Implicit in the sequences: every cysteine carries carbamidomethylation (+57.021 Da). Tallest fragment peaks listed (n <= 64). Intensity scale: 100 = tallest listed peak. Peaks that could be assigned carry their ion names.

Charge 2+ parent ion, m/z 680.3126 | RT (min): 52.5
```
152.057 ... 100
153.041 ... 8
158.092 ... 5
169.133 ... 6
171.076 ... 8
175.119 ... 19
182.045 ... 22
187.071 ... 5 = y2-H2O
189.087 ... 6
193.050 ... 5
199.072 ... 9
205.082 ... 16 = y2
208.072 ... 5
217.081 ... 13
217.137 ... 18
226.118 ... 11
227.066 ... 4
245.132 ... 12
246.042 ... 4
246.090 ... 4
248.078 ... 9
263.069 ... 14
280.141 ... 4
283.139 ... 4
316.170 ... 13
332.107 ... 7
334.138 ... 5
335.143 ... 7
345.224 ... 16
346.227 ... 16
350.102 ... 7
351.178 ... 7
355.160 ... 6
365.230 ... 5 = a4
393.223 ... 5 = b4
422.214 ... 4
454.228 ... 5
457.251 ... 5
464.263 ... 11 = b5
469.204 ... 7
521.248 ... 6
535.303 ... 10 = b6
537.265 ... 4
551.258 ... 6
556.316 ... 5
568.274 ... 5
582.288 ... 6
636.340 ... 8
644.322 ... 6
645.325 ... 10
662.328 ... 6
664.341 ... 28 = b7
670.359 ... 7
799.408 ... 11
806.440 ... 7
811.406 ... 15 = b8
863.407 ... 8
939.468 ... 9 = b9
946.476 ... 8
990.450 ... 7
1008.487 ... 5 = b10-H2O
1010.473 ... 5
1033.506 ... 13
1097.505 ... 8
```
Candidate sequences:
- IAAHAAEFQSEDA, 0.99
Modified residues: none; Formula: C58H86N16O22; Theoretical neutral mass: 1358.6103 Da; Precursor error: +0.3 ppm; Bond coverage: 7 of 12; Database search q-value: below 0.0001
Apparently also in the isolation window: DM[+15.9949]SFENVM[+15.9949]AQR (2+, m/z 680.29): 175.12: y1, 263.07: b2, 350.10: b3, 521.25: y4, 863.41: y7, 1010.47: y8, 1097.51: y9

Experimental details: The study's record names Alteromonas macleodii and Ruegeria pomeroyi DSS-3. Two copiotrophic marine bacteria, Ruegeria pomeroyi DSS-3 and Alteromonas macleodii MIT1002, were grown in batch culture on glucose, acetate, or both at equal carbon equivalents. Growth, uptake, respiration and gene and protein expression were followed through the growth cycle to understand determinants of bacterial growth and carbon use efficiency. Proteomes of biological triplicates were measured by label-free LC-MS/MS. The sample: strain: DSS-3; material: cells; medium: glucose + acetate. The sample was digested using trypsin. These spectra were measured on Orbitrap Fusion.